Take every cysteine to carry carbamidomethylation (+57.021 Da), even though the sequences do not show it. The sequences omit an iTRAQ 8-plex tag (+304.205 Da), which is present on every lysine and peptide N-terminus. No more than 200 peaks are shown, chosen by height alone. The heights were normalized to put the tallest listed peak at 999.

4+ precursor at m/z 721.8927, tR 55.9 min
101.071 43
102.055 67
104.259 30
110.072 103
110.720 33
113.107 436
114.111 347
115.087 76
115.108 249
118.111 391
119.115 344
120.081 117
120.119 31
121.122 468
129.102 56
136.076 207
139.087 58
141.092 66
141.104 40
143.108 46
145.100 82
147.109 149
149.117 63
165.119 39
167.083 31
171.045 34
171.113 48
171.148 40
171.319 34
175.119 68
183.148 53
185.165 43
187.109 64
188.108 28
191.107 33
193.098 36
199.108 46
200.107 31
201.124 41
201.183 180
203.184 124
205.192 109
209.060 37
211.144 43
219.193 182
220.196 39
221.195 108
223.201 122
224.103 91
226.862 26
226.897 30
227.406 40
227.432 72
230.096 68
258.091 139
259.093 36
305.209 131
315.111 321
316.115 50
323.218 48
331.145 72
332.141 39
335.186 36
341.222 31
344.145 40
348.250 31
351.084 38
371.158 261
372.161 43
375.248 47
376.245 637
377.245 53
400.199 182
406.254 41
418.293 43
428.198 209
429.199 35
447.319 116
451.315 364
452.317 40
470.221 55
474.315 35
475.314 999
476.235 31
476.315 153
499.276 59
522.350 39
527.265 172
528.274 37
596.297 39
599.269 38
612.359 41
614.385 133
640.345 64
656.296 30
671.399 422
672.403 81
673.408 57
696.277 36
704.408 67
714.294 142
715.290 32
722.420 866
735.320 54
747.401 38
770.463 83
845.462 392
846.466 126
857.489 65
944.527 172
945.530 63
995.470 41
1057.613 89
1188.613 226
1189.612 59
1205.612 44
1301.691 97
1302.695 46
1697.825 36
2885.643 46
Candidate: AVPTGDVEDLPCGLVLSSVGYK (confidence 0.99)
PTMs: only the fixed ones; Elemental formula: C114[13C]14H210N30[15N]2O40S; Calculated mass: 2883.5513 Da; Precursor error: -3.3 ppm; Explained intensity: 59%; Bond coverage: 12 of 21; Protein match: NADPH:adrenodoxin oxidoreductase, mitochondrial (FDXR, A0A452EV68); Protein positions: 343-364; Protein's organism: Capra hircus; Measured neutral mass: 2883.542 Da
Fragment assignments: 451.32 is y1+, 614.39 is y2+, 671.40 is y3+, 770.46 is y4+, 857.49 is y5+, 1057.61 is y7+, 1205.61 is y20++, 376.25 is b1+, 475.31 is b2+, 845.46 is b6+, 944.53 is b7+, 1188.61 is b9+, 1301.69 is b10+, 348.25 is a1+, 447.32 is a2+, 171.11 is internal GL, 183.15 is internal LP-CO, 201.12 is internal LS, 211.14 is internal LP, 230.10 is internal PC-CO, 258.09 is internal PC, 315.11 is internal PCG, 344.15 is internal DVE, 470.22 is internal PTGDV, 640.35 is internal PCGLVL, 102.06 is Imm-E, 136.08 is Imm-Y, 305.21 is tag ion, 113.11 is tag reporter, 114.11 is tag reporter, 115.11 is tag reporter, 118.11 is tag reporter, 119.12 is tag reporter, 120.12 is tag reporter, 121.12 is tag reporter, 259.09 is internal PC M+1, 316.12 is internal PCG M+1, 377.25 is b1+ M+1, 452.32 is y1+ M+1, 476.32 is b2+ M+1, 672.40 is y3+ M+1, 673.41 is y3+ M+2, 846.47 is b6+ M+1, 945.53 is b7+ M+1, 1189.61 is b9+ M+1, 1302.70 is b10+ M+1

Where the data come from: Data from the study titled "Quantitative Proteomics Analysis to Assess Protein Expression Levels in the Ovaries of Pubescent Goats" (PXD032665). Sampled organism(s): Capra hircus. The protease here was trypsin. The instrument was Q Exactive HF.